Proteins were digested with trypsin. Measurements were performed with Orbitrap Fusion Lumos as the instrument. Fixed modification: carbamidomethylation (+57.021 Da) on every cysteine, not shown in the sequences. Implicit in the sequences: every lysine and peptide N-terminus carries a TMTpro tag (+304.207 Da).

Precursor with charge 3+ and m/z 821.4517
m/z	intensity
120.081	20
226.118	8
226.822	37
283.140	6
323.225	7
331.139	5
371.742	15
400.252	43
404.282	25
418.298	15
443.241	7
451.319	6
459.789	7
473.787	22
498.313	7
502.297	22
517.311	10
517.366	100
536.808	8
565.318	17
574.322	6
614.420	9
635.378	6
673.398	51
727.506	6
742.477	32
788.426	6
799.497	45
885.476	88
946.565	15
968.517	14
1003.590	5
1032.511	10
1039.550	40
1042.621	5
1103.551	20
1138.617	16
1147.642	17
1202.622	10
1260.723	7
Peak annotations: [(517.311, "y4"), (673.398, "y6"), (788.426, "y7"), (885.476, "y8"), (443.241, "y8 2+"), (1032.511, "y9"), (1103.551, "y10"), (1202.622, "y11"), (404.282, "b1"), (517.366, "b2"), (614.420, "b3"), (742.477, "b4"), (799.497, "b5"), (946.565, "b6"), (1003.590, "b7"), (1147.642, "b9"), (1260.723, "b10"), (968.517, "y9-CH4SO"), (1039.550, "y10-CH4SO"), (1138.617, "y11-CH4SO"), (226.118, "internal-PQ"), (283.140, "internal-PQG"), (120.081, "Imm-F")]
Suggested sequence: VLPQGFGSGLVAM[+15.9949]PDGVLQTR
Est. probability: 0.99
Modified residues: oxidation on M13
Chemical formula: C103[13C]7H181N27[15N]2O32S
Monoisotopic mass: 2461.3324 Da
Mass error: +0.4 ppm
Backbone bonds with an ion: 15 of 20
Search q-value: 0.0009
Neutral mass: 2461.333 Da
Residues the ladder does not order: S8-G9, G16-V17, L18-R21